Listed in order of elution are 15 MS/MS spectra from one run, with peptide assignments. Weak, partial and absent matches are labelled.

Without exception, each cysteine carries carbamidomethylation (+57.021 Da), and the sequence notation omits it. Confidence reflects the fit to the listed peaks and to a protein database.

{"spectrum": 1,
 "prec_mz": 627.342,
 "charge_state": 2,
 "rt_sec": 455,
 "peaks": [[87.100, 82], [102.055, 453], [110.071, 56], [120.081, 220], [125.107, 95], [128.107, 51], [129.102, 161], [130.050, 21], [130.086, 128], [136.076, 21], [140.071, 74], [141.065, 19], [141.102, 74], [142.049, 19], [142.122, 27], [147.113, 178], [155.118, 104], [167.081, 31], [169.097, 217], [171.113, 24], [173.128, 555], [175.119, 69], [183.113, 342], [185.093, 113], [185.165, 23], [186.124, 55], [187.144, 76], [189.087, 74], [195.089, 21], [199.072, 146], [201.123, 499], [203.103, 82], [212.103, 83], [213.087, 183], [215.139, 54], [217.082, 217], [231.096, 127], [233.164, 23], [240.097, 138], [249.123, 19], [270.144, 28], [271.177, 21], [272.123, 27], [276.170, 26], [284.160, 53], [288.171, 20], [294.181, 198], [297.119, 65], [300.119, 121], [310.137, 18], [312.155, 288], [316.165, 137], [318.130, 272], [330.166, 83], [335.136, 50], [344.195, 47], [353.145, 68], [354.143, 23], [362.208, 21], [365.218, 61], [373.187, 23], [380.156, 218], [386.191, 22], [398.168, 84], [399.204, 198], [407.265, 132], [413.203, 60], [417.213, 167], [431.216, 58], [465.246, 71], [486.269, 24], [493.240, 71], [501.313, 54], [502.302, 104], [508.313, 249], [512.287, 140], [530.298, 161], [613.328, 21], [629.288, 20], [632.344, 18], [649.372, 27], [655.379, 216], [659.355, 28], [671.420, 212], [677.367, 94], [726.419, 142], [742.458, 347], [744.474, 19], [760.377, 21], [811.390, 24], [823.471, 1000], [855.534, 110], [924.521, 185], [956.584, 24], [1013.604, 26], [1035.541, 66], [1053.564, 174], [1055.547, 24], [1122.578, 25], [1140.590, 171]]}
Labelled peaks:
147.113,y1
294.181,y2
407.265,y3
508.313,y4
655.379,y5
726.419,y6
823.471,y7
924.521,y8
1053.564,y9
1140.590,y10
201.123,b2
330.166,b3
431.216,b4
129.102,y1-H2O
130.086,y1-NH3
276.170,y2-H2O
1122.578,y10-H2O
183.113,b2-H2O
312.155,b3-H2O
413.203,b4-H2O
173.128,a2
141.102,int PA-CO
169.097,int PA
187.144,int TL-CO
189.087,int SE-CO
199.072,int SE-H2O
203.103,int ET-CO
213.087,int ET-H2O
215.139,int TL
217.082,int SE
231.096,int ET
249.123,int FT
270.144,int TPA
300.119,int SET-H2O
316.165,int PAF
318.130,int SET
344.195,int FTL-H2O
362.208,int FTL
417.213,int TPAF
530.298,int PAFTL
677.367,int PAFTLF
102.055,imm. E
120.081,imm. F
Match: LSETPAFTLFK (uncertain, 50%) / ISETPAFTLFK (uncertain, 50%)
Neutral mass: 1252.669 Da

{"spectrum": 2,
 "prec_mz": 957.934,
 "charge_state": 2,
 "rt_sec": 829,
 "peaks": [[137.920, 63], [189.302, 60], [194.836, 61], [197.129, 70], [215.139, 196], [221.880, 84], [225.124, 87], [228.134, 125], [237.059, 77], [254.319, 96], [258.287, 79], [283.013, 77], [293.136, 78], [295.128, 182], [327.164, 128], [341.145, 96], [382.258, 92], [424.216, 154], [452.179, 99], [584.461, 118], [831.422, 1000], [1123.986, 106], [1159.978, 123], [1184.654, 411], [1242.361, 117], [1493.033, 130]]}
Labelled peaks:
295.128,y2
831.422,y7
327.164,int PTQ
341.145,int PEN
424.216,int PPTQ
Match: EEEPENLENPPTQLFE (uncertain, 60%) / another sequence or form (uncertain, 40%)
Neutral mass: 1913.853 Da

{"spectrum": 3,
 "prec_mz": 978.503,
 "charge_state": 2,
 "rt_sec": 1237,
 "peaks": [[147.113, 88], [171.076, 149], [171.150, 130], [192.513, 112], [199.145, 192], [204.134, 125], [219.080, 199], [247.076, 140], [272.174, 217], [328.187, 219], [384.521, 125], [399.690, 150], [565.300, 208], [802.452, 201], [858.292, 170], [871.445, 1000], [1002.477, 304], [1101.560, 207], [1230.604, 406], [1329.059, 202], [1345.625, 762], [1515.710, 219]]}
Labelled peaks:
272.174,y2
871.445,y7
1002.477,y8
1101.560,y9
1230.604,y10
1345.625,y11
1515.710,y13
199.145,b2
328.187,b3
171.150,a2
Match: VVELGIDEVMPNPYQPR (secure, 99%)
Modified residues: none | Bonds covered: 9 of 16 | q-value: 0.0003 | Neutral mass: 1954.991 Da

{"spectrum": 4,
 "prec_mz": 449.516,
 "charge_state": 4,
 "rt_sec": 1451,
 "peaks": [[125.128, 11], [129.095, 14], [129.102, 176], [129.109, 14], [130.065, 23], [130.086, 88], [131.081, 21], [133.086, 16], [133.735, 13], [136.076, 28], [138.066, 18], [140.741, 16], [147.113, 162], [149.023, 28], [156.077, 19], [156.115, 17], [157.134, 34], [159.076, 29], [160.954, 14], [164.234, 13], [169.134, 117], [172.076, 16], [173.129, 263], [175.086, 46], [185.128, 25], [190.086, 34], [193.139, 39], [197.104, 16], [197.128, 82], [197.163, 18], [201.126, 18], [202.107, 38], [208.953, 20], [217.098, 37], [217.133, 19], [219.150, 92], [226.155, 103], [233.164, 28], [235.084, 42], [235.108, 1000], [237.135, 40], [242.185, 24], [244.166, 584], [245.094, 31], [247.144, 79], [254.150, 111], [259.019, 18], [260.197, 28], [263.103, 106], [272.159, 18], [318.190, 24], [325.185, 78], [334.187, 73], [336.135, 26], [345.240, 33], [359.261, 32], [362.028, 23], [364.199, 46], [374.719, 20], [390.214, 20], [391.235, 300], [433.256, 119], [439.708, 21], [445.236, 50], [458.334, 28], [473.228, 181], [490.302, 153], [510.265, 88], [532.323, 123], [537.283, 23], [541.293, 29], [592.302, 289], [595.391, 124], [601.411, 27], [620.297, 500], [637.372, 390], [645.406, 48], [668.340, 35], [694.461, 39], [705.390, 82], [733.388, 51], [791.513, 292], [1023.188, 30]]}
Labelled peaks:
147.113,y1
260.197,y2
359.261,y3
458.334,y4
595.391,y5
694.461,y6
791.513,y7
473.228,b5
620.297,b6
733.388,b7
129.102,y1-H2O
130.086,y1-NH3
242.185,y2-H2O
197.104,b2-NH3
445.236,a5
592.302,a6
705.390,a7
254.150,int LAS-H2O
272.159,int LAS
334.187,int PVH
433.256,int PVHV
532.323,int PVHVV
645.406,int PVHVVL
Match: GRMGAFLASIPVHVVLK (secure, 99%)
Modified residues: none | Bonds covered: 10 of 16 | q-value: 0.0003 | Neutral mass: 1794.035 Da

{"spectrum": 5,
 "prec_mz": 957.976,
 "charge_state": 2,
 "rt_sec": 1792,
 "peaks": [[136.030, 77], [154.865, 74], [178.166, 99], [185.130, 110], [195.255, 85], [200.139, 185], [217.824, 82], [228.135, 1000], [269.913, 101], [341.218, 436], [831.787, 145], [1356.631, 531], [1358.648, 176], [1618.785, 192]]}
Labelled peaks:
1356.631,y14
228.135,b2
341.218,b3
200.139,a2
185.130,int LA
Match: INLAFGSSGSFDGLTSVDK (uncertain, 60%) / another sequence or form (uncertain, 40%)
Neutral mass: 1913.937 Da

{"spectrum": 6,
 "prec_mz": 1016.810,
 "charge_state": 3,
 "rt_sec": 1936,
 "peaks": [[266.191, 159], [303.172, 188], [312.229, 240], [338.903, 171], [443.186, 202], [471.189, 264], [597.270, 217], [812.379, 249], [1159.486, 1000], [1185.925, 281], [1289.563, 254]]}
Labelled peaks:
303.172,y2
597.270,y4
812.379,y6
312.229,b3
Match: VVLYQITEQNFNHSFSAEESQYMQR (uncertain, 60%) / another sequence or form (uncertain, 40%)
Neutral mass: 3047.408 Da

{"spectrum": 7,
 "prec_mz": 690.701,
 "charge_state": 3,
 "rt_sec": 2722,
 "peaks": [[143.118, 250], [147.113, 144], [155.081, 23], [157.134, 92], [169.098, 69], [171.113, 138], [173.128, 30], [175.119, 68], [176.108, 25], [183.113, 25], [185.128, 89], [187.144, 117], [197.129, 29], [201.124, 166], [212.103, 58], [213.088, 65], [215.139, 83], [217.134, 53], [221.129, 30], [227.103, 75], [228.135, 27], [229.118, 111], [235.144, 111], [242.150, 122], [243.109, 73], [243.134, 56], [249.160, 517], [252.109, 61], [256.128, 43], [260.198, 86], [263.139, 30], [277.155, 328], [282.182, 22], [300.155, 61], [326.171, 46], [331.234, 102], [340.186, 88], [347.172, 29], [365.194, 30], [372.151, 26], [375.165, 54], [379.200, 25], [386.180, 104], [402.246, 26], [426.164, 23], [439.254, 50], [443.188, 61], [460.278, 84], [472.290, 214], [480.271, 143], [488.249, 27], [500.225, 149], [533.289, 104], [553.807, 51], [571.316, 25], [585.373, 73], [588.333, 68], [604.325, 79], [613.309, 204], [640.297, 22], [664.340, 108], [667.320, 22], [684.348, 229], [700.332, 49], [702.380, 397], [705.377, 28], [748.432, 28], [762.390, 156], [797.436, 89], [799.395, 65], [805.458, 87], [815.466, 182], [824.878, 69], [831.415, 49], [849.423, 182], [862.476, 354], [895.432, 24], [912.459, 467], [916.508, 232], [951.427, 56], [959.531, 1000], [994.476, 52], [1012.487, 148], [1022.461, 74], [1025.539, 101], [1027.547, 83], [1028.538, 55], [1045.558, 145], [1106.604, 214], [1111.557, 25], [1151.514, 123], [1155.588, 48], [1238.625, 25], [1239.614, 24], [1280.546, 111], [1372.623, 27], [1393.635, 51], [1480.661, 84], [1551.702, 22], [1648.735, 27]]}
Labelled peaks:
147.113,y1
260.198,y2
331.234,y3
460.278,y4
588.333,y5
702.380,y6
815.466,y7
916.508,y8
1045.558,y9
386.180,b3
500.225,b4
613.309,b5
684.348,b6
797.436,b7
912.459,b8
1025.539,b9
571.316,y5-NH3
1027.547,y9-H2O
1028.538,y9-NH3
667.320,b6-NH3
895.432,b8-NH3
221.129,a2
300.155,int ALD
365.194,int HNI
372.151,int NQE
443.188,int NQEA
Match: TFHNIALDIETLNQEALK (secure, 99%)
Modified residues: none | Bonds covered: 15 of 17 | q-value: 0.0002 | Neutral mass: 2069.081 Da
Another precursor seems to contribute: VYPELVTCVYSGTAMLNR, 3+, precursor 691.68. Ions: y1 175.119, b2 263.139, y3 402.246, y4 533.289, y5 604.325, y6 705.377, y7 762.390, y8 849.423, y9 1012.487, y10 1111.557, y12 1372.623

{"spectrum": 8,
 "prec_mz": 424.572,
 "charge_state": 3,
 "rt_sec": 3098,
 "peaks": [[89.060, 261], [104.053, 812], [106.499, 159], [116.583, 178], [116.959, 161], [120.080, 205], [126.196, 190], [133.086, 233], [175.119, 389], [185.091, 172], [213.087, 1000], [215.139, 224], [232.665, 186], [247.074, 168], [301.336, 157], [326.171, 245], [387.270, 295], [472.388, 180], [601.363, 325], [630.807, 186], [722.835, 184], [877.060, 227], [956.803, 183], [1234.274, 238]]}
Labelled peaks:
175.119,y1
387.270,y3
601.363,y5
215.139,b2
326.171,int PDI
104.053,imm. M
Match: ITPDIMDVVLR (probable, 90%)
Modified residues: none | Bonds covered: 4 of 10 | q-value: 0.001 | Neutral mass: 1270.694 Da

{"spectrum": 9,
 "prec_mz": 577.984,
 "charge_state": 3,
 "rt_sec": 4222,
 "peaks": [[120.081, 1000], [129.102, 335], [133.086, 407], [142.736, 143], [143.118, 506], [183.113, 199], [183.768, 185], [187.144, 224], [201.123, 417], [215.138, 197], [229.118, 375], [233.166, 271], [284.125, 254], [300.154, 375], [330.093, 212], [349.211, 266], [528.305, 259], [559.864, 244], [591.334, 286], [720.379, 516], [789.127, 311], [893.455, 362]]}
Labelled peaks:
349.211,y3
591.334,y5
720.379,y6
229.118,b2
528.305,b5
129.102,y1-H2O
201.123,a2
Match: IDVSIISGNIEELTTK (probable, 90%)
Modified residues: none | Bonds covered: 5 of 15 | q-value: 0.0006 | Neutral mass: 1730.930 Da

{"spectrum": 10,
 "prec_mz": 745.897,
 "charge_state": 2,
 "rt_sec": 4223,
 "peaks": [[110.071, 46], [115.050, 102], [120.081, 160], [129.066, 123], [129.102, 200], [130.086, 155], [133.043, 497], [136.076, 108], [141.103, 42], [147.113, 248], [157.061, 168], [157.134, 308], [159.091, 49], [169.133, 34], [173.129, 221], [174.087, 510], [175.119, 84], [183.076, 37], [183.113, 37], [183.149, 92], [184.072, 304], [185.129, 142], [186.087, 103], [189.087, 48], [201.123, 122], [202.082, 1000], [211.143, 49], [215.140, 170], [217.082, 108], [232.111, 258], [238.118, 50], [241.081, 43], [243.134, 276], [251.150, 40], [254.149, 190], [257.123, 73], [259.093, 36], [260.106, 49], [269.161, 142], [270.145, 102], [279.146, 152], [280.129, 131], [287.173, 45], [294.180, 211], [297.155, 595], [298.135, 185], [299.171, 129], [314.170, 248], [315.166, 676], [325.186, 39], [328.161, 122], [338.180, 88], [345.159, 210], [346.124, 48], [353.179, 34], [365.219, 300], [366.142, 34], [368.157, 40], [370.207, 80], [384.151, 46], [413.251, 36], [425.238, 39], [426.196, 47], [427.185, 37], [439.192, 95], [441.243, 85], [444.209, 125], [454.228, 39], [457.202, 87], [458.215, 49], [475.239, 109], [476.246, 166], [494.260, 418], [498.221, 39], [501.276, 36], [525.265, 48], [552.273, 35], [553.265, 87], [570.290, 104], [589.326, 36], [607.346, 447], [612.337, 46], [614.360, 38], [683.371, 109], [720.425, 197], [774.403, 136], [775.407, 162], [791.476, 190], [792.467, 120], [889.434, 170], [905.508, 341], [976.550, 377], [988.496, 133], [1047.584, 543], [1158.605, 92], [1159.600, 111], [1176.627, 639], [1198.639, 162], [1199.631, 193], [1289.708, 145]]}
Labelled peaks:
147.113,y1
294.180,y2
365.219,y3
494.260,y4
607.346,y5
720.425,y6
905.508,y8
976.550,y9
1047.584,y10
1176.627,y11
1289.708,y12
202.082,b2
315.166,b3
444.209,b4
129.102,y1-H2O
130.086,y1-NH3
476.246,y4-H2O
1158.605,y11-H2O
1159.600,y11-NH3
184.072,b2-H2O
297.155,b3-H2O
426.196,b4-H2O
427.185,b4-NH3
498.221,b5-NH3
174.087,a2
287.173,a3
157.134,int AI-CO
173.129,int SI-CO
183.113,int SI-H2O
185.129,int AI
186.087,int AN
201.123,int SI
215.140,int IE-CO
243.134,int IE
257.123,int AAN
299.171,int NAI
314.170,int IEA
328.161,int AANA
370.207,int ANAI
120.081,imm. F
Match: NSIEAANAIIEAFK (secure, 99%)
Modified residues: none | Bonds covered: 11 of 13 | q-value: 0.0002 | Neutral mass: 1489.779 Da

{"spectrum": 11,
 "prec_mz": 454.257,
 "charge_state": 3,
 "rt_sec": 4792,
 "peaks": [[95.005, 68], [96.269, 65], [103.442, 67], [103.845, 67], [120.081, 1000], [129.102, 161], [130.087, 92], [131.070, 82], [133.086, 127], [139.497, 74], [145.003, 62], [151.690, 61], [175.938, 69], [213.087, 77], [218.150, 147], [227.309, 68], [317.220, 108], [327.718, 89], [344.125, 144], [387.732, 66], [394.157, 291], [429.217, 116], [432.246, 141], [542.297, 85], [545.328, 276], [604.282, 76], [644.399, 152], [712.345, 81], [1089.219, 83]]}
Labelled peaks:
218.150,y2
317.220,y3
432.246,y4
545.328,y5
644.399,y6
129.102,y1-H2O
130.087,y1-NH3
213.087,int PD
344.125,int PDM
604.282,int PDMIF
120.081,imm. F
Match: IPDMIFVIDVAK (probable, 90%)
Modified residues: none | Bonds covered: 5 of 11 | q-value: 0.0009 | Neutral mass: 1359.749 Da

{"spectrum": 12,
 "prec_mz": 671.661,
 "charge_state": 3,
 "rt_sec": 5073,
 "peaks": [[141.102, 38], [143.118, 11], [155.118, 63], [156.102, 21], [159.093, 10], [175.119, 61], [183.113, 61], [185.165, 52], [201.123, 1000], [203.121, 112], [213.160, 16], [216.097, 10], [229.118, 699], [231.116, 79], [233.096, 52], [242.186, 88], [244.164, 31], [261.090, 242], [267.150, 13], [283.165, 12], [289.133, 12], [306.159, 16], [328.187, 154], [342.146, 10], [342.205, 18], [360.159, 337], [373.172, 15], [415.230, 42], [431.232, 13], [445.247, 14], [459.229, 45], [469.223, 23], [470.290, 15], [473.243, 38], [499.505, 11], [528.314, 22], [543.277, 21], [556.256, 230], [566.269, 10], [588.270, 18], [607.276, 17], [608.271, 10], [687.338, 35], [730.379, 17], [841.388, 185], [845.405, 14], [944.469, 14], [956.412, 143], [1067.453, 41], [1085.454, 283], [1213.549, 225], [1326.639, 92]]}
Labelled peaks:
175.119,y1
306.159,y2
469.223,y3
556.256,y4
841.388,y7
956.412,y8
1085.454,y9
1213.549,y10
607.276,y10^2
1326.639,y11
229.118,b2
328.187,b3
459.229,b4
588.270,b5
687.338,b6
289.133,y2-NH3
1067.453,y9-H2O
845.405,b15-H2O^2
201.123,a2
431.232,a4
185.165,int LV-CO
203.121,int VM-CO
213.160,int LV
231.116,int VM
233.096,int ME-CO
242.186,int IK
261.090,int ME
342.146,int VME-H2O
342.205,int EVI
360.159,int VME
373.172,int KED
470.290,int EVIK
473.243,int LVME
Match: DLVMEVIKEDGIDSYMR (secure, 99%)
Modified residues: none | Bonds covered: 13 of 16 | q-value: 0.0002 | Neutral mass: 2011.961 Da

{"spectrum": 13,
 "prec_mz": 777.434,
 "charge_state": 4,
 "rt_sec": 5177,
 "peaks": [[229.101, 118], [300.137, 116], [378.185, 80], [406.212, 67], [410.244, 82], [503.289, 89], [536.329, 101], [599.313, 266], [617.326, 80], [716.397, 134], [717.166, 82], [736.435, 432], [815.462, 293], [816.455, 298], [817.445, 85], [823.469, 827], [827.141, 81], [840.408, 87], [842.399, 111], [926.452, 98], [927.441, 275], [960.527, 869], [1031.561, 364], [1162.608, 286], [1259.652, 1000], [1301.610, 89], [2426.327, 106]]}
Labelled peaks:
536.329,y4
736.435,y6
823.469,y7
960.527,y8
1031.561,y9
1162.608,y10
1259.652,y11
599.313,b5
716.397,b19^3
406.212,y3-NH3
229.101,int PM
300.137,int PMA
Match: RALEEVRPILIESDLLPMAHSSILFTR (probable, 90%)
Modified residues: none | Bonds covered: 8 of 26 | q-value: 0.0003 | Neutral mass: 3105.707 Da

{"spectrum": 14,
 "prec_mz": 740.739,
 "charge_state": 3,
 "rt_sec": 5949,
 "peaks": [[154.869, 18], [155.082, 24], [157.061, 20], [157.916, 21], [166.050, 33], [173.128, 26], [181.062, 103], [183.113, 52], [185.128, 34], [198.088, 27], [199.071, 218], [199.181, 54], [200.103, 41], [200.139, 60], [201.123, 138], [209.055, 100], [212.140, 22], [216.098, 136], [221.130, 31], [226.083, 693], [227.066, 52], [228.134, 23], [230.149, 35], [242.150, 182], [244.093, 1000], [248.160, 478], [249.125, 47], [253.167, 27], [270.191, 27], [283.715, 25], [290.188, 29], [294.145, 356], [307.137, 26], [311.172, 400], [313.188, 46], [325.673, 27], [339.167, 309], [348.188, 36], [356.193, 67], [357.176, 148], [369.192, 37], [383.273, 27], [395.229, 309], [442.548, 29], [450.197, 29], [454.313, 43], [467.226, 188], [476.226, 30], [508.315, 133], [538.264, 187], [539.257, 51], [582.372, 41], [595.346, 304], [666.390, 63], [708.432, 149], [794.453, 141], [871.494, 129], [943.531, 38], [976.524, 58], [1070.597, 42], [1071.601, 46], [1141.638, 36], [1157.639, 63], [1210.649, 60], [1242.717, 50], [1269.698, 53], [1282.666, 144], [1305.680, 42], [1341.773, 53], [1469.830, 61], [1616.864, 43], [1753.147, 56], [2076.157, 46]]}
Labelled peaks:
248.160,y2
395.229,y3
508.315,y4
595.346,y5
708.432,y6
871.494,y7
1070.597,y9
1282.666,y11
244.093,b2
357.176,b3
230.149,y2-H2O
226.083,b2-H2O
227.066,b2-NH3
339.167,b3-H2O
467.226,b4-H2O
538.264,b5-H2O
216.098,a2
173.128,int LS-CO
183.113,int LS-H2O
185.128,int AL
200.103,int QA
200.139,int NI-CO
201.123,int LS
221.130,int FT-CO
228.134,int NI
242.150,int IQ
249.125,int FT
270.191,int LR
313.188,int IQA
348.188,int AYL
356.193,int NIQ
369.192,int RPD
383.273,int LLR
454.313,int ALLR
1071.601,y9+i
Match: ENIQALLRPDQAYLSLFTK (secure, 99%)
Modified residues: none | Bonds covered: 10 of 18 | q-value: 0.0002 | Neutral mass: 2219.195 Da

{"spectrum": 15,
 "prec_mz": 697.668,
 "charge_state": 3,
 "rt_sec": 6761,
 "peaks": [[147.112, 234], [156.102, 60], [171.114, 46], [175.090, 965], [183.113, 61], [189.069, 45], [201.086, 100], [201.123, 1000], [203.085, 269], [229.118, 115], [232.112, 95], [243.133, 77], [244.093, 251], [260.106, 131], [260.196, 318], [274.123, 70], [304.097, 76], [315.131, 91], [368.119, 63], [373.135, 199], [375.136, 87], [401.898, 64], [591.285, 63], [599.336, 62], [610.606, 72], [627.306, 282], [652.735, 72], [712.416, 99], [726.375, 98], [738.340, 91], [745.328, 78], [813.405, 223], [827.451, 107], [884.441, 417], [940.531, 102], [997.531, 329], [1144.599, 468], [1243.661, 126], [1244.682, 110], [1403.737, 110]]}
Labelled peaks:
147.112,y1
260.196,y2
627.306,y5
726.375,y6
813.405,y7
884.441,y8
997.531,y9
1144.599,y10
1243.661,y11
203.085,b2
260.106,b3
375.136,b4
175.090,a2
232.112,a3
189.069,int MG
201.086,int AE
201.123,int DL-CO
229.118,int DL
243.133,int EL
244.093,int GDA
274.123,int LC
304.097,int MGD
368.119,int HDD
373.135,int GDAE
1244.682,y11+i
Match: AMGDAELCVFLASVHDDLK (secure, 99%)
Modified residues: only the fixed ones | Bonds covered: 12 of 18 | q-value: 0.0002 | Neutral mass: 2089.982 Da

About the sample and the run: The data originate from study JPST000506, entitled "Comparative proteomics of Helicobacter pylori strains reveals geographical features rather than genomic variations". Recorded for this sample: organism: Helicobacter pylori. Proteolysis: trypsin.